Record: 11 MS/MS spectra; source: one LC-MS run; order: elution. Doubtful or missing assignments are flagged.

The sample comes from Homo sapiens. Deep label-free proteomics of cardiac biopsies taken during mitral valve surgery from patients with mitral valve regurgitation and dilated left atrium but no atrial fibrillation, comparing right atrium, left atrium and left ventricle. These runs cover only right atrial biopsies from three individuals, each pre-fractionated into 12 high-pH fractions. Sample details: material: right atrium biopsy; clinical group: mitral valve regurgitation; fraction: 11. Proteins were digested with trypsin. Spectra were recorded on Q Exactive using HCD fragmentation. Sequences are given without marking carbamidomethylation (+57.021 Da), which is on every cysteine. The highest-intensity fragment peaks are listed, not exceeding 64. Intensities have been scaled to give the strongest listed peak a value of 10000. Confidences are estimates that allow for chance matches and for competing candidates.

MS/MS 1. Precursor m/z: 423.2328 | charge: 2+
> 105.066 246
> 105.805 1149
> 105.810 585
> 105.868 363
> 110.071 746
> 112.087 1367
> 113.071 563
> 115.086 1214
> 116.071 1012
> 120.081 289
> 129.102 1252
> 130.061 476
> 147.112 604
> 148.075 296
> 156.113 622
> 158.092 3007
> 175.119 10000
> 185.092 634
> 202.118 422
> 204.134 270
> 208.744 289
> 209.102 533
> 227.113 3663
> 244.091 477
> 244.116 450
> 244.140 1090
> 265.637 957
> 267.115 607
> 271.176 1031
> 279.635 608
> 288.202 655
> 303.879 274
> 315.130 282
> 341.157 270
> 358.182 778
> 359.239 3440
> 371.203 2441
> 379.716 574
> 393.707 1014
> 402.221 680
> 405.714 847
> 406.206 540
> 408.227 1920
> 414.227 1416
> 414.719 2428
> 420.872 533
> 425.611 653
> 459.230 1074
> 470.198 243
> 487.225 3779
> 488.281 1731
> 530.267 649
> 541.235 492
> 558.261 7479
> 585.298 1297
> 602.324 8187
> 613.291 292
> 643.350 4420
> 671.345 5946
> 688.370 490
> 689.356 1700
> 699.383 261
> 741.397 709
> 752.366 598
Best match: SRNEAIR 50%; alternatively SRNEALR 50%
What each peak is, assuming the first: 112.087 (Imm-R-NH3), 158.092 (y1-NH3+), 175.119 (y1+), 227.113 (b2-NH3+), 244.091 (int. NE), 244.116 (b4++), 244.140 (b2+), 271.176 (y2-NH3+), 279.635 (b5++), 288.202 (y2+), 315.130 (int. NEA), 341.157 (b3-NH3+), 358.182 (b3+), 359.239 (y3+), 371.203 (y6-NH3++), 379.716 (y6++), 414.227 (prec-H2O++), 414.719 (prec-NH3++), 459.230 (a4+), 470.198 (b4-NH3+), 487.225 (b4+), 488.281 (y4+), 530.267 (a5+), 541.235 (b5-NH3+), 558.261 (b5+), 585.298 (y5-NH3+), 602.324 (y5+), 643.350 (a6+), 671.345 (b6+), 741.397 (y6-NH3+)

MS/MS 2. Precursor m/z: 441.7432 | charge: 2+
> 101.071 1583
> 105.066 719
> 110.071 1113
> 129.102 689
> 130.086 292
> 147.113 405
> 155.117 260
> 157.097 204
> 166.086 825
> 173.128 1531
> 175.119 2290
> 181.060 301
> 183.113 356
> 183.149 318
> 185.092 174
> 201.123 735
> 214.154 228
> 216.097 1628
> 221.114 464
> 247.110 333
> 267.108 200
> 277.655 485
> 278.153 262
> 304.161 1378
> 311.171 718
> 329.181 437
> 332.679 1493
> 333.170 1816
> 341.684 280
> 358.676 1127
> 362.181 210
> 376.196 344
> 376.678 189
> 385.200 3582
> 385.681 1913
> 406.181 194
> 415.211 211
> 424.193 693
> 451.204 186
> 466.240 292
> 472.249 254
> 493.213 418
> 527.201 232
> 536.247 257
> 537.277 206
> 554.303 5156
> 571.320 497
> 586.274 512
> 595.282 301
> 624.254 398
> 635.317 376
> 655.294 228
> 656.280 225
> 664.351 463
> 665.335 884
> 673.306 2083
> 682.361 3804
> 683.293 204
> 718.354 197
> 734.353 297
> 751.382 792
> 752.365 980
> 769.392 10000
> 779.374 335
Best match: ISQIHER 90%
Source protein: Phosphoglucomutase-like protein 5 (PGM5, Q15124) | Organism: Homo sapiens | Order not fixed by the main ion series: I4-H5
What each peak is: 101.071 (Imm-Q), 110.071 (Imm-H), 173.128 (a2+), 175.119 (y1+), 183.113 (b2-H2O+), 201.123 (b2+), 216.097 (int. SQ), 267.108 (int. HE), 277.655 (y4++), 304.161 (y2+), 311.171 (b3-H2O+), 329.181 (b3+), 332.679 (y5-H2O++), 333.170 (y5-NH3++), 341.684 (y5++), 376.196 (y6-H2O++), 385.200 (y6++), 424.193 (y3-NH3+), 466.240 (int. SQIH), 537.277 (y4-NH3+), 554.303 (y4+), 664.351 (y5-H2O+), 665.335 (y5-NH3+), 682.361 (y5+), 751.382 (y6-H2O+), 752.365 (y6-NH3+), 769.392 (y6+)

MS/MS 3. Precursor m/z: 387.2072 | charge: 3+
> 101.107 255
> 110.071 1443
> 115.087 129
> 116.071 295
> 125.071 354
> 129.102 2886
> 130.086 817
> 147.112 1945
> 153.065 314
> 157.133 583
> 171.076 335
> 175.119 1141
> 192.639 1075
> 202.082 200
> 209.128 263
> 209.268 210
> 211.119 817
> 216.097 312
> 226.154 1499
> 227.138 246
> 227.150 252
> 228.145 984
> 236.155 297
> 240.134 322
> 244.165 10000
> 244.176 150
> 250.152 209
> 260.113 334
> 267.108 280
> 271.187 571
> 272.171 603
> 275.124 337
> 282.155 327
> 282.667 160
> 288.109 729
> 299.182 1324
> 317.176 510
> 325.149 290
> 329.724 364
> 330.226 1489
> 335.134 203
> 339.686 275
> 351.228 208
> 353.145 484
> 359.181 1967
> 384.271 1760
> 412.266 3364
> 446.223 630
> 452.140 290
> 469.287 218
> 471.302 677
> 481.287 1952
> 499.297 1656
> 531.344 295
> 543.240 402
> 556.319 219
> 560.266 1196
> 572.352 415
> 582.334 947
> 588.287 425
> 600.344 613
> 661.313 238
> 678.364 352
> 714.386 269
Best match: ARALSTNSDPK 99%
Source protein: 3-oxoacyl-[acyl-carrier-protein] synthase, mitochondrial (OXSM, Q9NWU1) | Organism: Homo sapiens | Order not fixed by the main ion series: A1-R2, S8-D9
What each peak is: 101.107 (Imm-K), 129.102 (y1-H2O+), 130.086 (y1-NH3+), 147.112 (y1+), 202.082 (int. NS), 211.119 (b2-NH3+), 216.097 (int. TN), 226.154 (y2-H2O+), 227.138 (y2-NH3+), 228.145 (b2+), 244.165 (y2+), 250.152 (b5++), 271.187 (a3+), 282.155 (b3-NH3+), 299.182 (b3+), 384.271 (a4+), 412.266 (b4+), 446.223 (y4+), 471.302 (a5+), 481.287 (b5-H2O+), 499.297 (b5+), 543.240 (y5-NH3+), 560.266 (y5+), 572.352 (a6+), 582.334 (b6-H2O+), 600.344 (b6+), 661.313 (y6+), 714.386 (b7+)

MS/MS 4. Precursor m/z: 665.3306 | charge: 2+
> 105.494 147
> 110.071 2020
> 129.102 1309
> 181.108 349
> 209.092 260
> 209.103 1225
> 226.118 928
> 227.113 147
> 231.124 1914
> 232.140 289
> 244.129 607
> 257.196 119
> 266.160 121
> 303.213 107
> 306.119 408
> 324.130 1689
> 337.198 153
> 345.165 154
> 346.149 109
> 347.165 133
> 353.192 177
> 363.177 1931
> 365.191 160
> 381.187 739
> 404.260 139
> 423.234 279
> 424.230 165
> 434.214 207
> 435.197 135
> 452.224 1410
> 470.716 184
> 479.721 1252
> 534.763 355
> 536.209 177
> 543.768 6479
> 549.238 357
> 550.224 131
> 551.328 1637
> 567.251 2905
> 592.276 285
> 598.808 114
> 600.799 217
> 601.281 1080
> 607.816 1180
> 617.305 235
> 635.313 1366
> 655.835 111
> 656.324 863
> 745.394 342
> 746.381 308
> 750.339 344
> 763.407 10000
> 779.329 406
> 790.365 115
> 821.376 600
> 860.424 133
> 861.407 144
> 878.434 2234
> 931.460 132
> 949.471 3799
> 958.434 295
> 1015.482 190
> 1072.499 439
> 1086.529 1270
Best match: DKHADPDFTRK 99%
Source protein: Inter-alpha-trypsin inhibitor heavy chain H2 (ITIH2, P19823) | Organism: Homo sapiens | Order not fixed by the main ion series: P6-D7
What each peak is: 110.071 (Imm-H), 129.102 (y1-H2O+), 181.108 (int. HA-CO), 209.103 (int. HA), 226.118 (b2-H2O+), 244.129 (b2+), 266.160 (int. KH), 303.213 (y2+), 324.130 (int. HAD), 337.198 (int. KHA), 353.192 (a3+), 363.177 (b3-H2O+), 381.187 (b3+), 404.260 (y3+), 424.230 (a4+), 434.214 (b4-H2O+), 435.197 (b4-NH3+), 452.224 (b4+), 534.763 (y9-H2O++), 543.768 (y9++), 549.238 (b5-H2O+), 550.224 (b5-NH3+), 551.328 (y4+), 567.251 (b5+), 592.276 (b10++), 598.808 (y10-H2O++), 607.816 (y10++), 617.305 (int. PDFTR), 656.324 (prec-H2O++), 745.394 (y6-H2O+), 746.381 (y6-NH3+), 763.407 (y6+), 779.329 (b7+), 860.424 (y7-H2O+), 861.407 (y7-NH3+), 878.434 (y7+), 931.460 (y8-H2O+), 949.471 (y8+), 1086.529 (y9+)

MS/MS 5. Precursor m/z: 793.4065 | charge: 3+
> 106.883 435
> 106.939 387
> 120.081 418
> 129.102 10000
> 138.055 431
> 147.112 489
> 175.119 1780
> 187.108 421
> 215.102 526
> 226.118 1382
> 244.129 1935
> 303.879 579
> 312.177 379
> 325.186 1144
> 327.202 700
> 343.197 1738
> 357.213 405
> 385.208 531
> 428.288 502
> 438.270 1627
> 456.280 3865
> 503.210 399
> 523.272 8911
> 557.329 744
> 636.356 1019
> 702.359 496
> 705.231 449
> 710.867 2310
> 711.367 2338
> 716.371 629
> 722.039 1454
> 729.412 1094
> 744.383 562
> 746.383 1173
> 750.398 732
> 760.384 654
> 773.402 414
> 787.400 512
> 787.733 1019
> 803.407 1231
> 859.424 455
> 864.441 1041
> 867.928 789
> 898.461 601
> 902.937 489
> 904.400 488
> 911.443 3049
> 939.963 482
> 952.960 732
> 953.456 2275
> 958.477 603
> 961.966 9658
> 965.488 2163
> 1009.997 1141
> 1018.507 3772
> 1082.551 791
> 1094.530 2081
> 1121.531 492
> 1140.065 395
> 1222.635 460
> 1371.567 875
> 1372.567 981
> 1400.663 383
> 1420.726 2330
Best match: VDKITSENAPTKETNNIPNHR 99%
Source protein: Pleckstrin homology domain-containing family A member 5 (PLEKHA5, Q9HAU0) | Organism: Homo sapiens | Order not fixed by the main ion series: P10-T11, P18-N19
What each peak is: 175.119 (y1+), 187.108 (a2+), 215.102 (b2+), 244.129 (int. DK), 312.177 (y2+), 325.186 (b3-H2O+), 327.202 (int. PTK), 343.197 (b3+), 357.213 (int. DKI), 428.288 (a4+), 438.270 (b4-H2O+), 456.280 (b4+), 523.272 (y4+), 557.329 (b5+), 636.356 (y5+), 702.359 (y12-NH3++), 710.867 (y12++), 711.367 (y12++ isotope), 722.039 (y19+++), 746.383 (y13++), 750.398 (y6+), 760.384 (y20+++), 773.402 (b7+), 787.400 (prec-H2O+++), 787.733 (prec-NH3+++), 803.407 (y14++), 864.441 (y7+), 867.928 (y15++), 902.937 (y16-NH3++), 911.443 (y16++), 952.960 (y17-H2O++), 953.456 (y17-NH3++), 958.477 (b9+), 961.966 (y17++), 965.488 (y8+), 1009.997 (y18-NH3++), 1018.507 (y18++), 1082.551 (y19++), 1094.530 (y9+), 1140.065 (y20++), 1222.635 (y10+), 1420.726 (y12+)

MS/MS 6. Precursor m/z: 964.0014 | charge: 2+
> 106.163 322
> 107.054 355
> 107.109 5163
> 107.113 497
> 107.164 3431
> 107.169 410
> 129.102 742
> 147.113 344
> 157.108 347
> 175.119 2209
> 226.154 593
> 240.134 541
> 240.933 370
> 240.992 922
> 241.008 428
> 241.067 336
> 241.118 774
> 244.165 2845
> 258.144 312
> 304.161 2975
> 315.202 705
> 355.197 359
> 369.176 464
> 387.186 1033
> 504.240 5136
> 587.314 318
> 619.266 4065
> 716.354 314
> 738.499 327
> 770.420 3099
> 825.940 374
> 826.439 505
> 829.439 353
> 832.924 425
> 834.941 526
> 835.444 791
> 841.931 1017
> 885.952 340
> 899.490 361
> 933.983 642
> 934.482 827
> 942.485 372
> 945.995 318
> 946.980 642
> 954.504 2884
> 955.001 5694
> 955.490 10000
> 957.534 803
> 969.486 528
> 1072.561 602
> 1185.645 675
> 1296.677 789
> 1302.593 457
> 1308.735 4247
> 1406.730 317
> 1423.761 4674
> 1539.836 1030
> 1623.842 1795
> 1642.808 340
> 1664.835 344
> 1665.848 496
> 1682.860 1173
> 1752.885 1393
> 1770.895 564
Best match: RKIQVLQQQADDAEER 99%
Order not fixed by the main ion series: I3-V5, Q7-D11, A13-E14
What each peak is: 157.108 (y1-H2O+), 175.119 (y1+), 304.161 (y2+), 504.240 (y4+), 619.266 (y5+), 738.499 (b6+), 885.952 (y15++), 955.001 (prec-H2O++), 955.490 (prec-NH3++), 1302.593 (y11+), 1308.735 (b11+), 1406.730 (b12-NH3+), 1423.761 (b12+), 1623.842 (b14+), 1642.808 (y14+), 1752.885 (b15+), 1770.895 (y15+)

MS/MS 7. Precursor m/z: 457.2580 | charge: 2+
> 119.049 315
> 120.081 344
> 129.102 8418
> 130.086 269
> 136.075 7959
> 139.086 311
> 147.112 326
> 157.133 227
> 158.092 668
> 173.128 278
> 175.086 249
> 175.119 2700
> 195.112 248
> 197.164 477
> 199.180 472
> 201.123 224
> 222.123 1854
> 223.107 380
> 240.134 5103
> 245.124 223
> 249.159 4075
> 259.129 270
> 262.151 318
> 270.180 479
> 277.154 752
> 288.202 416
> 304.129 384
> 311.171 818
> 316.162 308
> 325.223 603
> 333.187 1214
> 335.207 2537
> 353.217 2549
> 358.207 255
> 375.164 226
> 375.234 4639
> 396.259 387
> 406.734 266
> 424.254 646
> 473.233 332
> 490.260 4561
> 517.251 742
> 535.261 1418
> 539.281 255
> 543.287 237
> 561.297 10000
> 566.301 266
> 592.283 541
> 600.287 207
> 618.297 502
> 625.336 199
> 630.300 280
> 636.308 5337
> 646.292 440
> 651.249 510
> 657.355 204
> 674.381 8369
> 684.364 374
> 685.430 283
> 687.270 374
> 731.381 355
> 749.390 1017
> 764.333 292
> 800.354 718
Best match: [Gln->pyro-Glu]-QKLADSLR 99%
Source protein: Spectrin alpha chain, non-erythrocytic 1 (SPTAN1, Q13813) | Organism: Homo sapiens | Order not fixed by the main ion series: Q1-K2
What each peak is: 158.092 (y1-NH3+), 173.128 (int. SL-CO), 175.119 (y1+), 201.123 (int. SL), 222.123 (b2-H2O+), 223.107 (b2-NH3+), 240.134 (b2+), 288.202 (y2+), 325.223 (a3+), 335.207 (b3-H2O+), 353.217 (b3+), 358.207 (y3-NH3+), 375.234 (y3+), 396.259 (a4+), 424.254 (b4+), 473.233 (y4-NH3+), 490.260 (y4+), 539.281 (b5+), 543.287 (y5-H2O+), 561.297 (y5+), 657.355 (y6-NH3+), 674.381 (y6+)

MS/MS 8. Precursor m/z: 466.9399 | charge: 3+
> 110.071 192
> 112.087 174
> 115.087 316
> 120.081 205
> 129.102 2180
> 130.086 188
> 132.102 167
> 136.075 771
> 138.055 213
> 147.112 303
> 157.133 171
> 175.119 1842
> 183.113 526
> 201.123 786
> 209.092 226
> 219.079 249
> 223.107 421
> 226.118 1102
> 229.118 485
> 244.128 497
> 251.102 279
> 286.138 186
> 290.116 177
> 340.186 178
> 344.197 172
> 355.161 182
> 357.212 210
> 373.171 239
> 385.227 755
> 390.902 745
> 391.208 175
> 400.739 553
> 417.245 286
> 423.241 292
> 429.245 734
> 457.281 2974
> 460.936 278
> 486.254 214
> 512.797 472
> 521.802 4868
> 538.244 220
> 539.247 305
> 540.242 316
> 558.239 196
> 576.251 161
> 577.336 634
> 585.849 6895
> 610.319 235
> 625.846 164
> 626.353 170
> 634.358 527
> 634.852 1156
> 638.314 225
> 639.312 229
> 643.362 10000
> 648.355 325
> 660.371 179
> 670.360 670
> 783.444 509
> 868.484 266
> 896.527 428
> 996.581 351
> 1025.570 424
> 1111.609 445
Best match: IDKELINRIER 99%
Source protein: Tryptophan--tRNA ligase, cytoplasmic (WARS1, P23381) | Organism: Homo sapiens | Order not fixed by the main ion series: N7-R8, I9-E10
What each peak is: 112.087 (Imm-R-NH3), 175.119 (y1+), 201.123 (a2+), 229.118 (b2+), 244.128 (int. DK), 340.186 (b3-NH3+), 344.197 (y5++), 355.161 (int. DKE-H2O), 357.212 (b3+), 373.171 (int. DKE), 390.902 (y9+++), 400.739 (y6++), 417.245 (y3+), 429.245 (y10+++), 457.281 (y7++), 460.936 (prec-H2O+++), 486.254 (b4+), 512.797 (y8-H2O++), 521.802 (y8++), 577.336 (y9-NH3++), 585.849 (y9++), 634.358 (y10-H2O++), 634.852 (y10-NH3++), 643.362 (y10++), 670.360 (y5-NH3+), 783.444 (y6-NH3+), 896.527 (y7-NH3+), 1025.570 (y8-NH3+)

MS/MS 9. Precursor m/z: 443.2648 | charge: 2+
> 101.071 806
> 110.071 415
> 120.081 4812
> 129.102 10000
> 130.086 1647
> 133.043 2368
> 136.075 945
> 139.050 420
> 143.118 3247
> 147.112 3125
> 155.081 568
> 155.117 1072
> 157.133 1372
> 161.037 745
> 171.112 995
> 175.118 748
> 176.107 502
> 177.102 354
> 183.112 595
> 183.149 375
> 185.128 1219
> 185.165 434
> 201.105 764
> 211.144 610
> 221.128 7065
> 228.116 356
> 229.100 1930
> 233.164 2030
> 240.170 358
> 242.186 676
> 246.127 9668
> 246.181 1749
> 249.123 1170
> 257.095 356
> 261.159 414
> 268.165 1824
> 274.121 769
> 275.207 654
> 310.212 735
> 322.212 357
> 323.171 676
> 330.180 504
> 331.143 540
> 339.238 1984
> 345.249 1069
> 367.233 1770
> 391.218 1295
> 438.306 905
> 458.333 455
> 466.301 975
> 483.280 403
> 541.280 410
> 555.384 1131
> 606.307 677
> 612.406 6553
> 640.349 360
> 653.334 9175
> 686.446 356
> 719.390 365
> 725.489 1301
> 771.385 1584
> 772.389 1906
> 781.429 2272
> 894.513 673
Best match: CLGPLVVK 99%
Source protein: Cullin-associated NEDD8-dissociated protein 2 (CAND2, O75155) | Organism: Homo sapiens | Order not fixed by the main ion series: none
What each peak is: 129.102 (y1-H2O+), 130.086 (y1-NH3+), 133.043 (a1+), 147.112 (y1+), 246.127 (a2+), 246.181 (y2+), 268.165 (int. LGP), 274.121 (b2+), 310.212 (int. PLV), 331.143 (b3+), 345.249 (y3+), 367.233 (int. GPLV), 458.333 (y4+), 541.280 (b5+), 555.384 (y5+), 612.406 (y6+), 640.349 (b6+), 725.489 (y7+)

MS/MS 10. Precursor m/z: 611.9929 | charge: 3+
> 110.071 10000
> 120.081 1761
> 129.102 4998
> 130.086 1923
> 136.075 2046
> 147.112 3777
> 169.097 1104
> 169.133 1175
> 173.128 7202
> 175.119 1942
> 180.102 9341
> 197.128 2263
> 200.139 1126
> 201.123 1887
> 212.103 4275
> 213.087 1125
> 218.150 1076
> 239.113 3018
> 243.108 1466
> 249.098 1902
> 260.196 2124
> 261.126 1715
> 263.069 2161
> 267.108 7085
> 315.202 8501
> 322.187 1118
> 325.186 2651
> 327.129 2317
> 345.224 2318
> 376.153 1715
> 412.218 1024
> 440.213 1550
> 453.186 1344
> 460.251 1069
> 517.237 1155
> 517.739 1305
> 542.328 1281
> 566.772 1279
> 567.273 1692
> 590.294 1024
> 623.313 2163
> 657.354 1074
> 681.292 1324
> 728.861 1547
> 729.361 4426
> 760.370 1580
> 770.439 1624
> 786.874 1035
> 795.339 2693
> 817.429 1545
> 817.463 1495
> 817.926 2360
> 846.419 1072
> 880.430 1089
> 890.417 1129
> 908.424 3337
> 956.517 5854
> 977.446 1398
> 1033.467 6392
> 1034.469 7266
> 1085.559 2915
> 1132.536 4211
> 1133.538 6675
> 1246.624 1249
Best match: TVNQLAHALHMDKDLK 60%
What each peak is: 110.071 (Imm-H), 129.102 (y1-H2O+), 130.086 (y1-NH3+), 147.112 (y1+), 173.128 (a2+), 201.123 (b2+), 260.196 (y2+), 817.429 (y14++), 817.926 (y14++ isotope)
Likely also present: IM[Oxidation]DPNIVGSEHYDVAR (3+), giving 175.119 (y1+), 261.126 (b2+), 345.224 (y3+), 376.153 (b3+), 460.251 (y4+), 623.313 (y5+), 760.370 (y6+), 1033.467 (y9+), 1132.536 (y10+)

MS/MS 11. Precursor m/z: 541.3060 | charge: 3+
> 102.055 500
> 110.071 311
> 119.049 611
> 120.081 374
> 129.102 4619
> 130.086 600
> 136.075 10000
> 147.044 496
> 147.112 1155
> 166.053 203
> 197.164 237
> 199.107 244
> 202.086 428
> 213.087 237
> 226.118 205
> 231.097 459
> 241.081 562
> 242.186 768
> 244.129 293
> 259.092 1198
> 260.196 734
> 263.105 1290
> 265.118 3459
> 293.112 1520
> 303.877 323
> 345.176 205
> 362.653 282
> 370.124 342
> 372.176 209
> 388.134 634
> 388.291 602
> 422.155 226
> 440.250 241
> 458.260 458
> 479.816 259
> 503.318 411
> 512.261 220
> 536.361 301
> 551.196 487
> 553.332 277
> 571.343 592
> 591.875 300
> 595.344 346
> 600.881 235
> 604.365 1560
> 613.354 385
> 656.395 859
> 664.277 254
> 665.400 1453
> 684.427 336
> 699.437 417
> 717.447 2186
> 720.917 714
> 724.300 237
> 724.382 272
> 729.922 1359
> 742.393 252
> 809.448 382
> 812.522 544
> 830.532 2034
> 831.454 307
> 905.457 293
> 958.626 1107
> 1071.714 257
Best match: YEEEIKILTDKLK 99%
Source protein: Tropomyosin alpha-3 chain (TPM3, P06753) | Organism: Homo sapiens | Order not fixed by the main ion series: none
What each peak is: 102.055 (Imm-E), 129.102 (y1-H2O+), 130.086 (y1-NH3+), 136.075 (Imm-Y), 147.112 (y1+), 231.097 (int. EE-CO), 241.081 (int. EE-H2O), 242.186 (y2-H2O+), 244.129 (int. DK), 259.092 (int. EE), 260.196 (y2+), 265.118 (a2+), 293.112 (b2+), 345.176 (int. TDK), 370.124 (int. EEE-H2O), 372.176 (int. EEI), 388.134 (int. EEE), 388.291 (y3+), 422.155 (b3+), 458.260 (int. LTDK), 479.816 (y8++), 503.318 (y4+), 536.361 (y9++), 551.196 (b4+), 591.875 (y10-H2O++), 600.881 (y10++), 604.365 (y5+), 656.395 (y11-H2O++), 664.277 (b5+), 665.400 (y11++), 699.437 (y6-H2O+), 717.447 (y6+), 720.917 (y12-H2O++), 729.922 (y12++), 812.522 (y7-H2O+), 830.532 (y7+), 905.457 (b7+), 958.626 (y8+), 1071.714 (y9+)